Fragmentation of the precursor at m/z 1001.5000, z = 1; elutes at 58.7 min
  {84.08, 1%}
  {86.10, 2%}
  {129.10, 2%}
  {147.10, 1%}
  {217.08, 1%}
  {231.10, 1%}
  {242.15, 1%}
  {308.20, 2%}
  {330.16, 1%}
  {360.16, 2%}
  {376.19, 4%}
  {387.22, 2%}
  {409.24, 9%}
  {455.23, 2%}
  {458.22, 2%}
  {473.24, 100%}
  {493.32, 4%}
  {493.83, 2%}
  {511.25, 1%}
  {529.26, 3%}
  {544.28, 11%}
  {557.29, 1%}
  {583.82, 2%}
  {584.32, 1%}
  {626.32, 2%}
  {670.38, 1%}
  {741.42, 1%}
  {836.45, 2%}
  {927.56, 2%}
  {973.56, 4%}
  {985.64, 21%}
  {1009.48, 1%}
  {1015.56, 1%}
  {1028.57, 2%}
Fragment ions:
m/z 86.10: imm(L/I)
m/z 217.08: b2
m/z 242.15: internal LQ
m/z 308.20: internal PPL
m/z 330.16: b3
m/z 376.19: y3
m/z 409.24: y4-CH4SO
m/z 455.23: y4-H2O
m/z 458.22: b4
m/z 473.24: y4
m/z 511.25: b5-H2O
m/z 529.26: b5
m/z 544.28: y5
m/z 626.32: b6
m/z 836.45: b8
Putative peptide: SELQAPPLM(+15.99)
Confidence: confident
Other contenders: none found
Formula: C43H72N10O15S
Cleavages seen: 6 of 8
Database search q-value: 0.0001
Source protein: MAD2L1-binding protein (MAD2L1BP, Q15013)
Residues: 201-209
Species: Homo sapiens
Precursor neutral mass: 1000.493 Da
Order not fixed by the main ion series: S1-E2, P7-L8

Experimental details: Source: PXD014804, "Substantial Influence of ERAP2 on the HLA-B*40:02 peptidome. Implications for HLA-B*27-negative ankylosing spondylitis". The sample was obtained from Homo sapiens. Experimental condition: strain: HMy2.C1R transfected with HLA-B*40:02; material: B lymphoblastoid cells; extract: HLA class I-bound peptides (W6/32 immunoaffinity, acid elution). The peptides were analyzed without enzymatic digestion. Instrument: Q Exactive, HCD.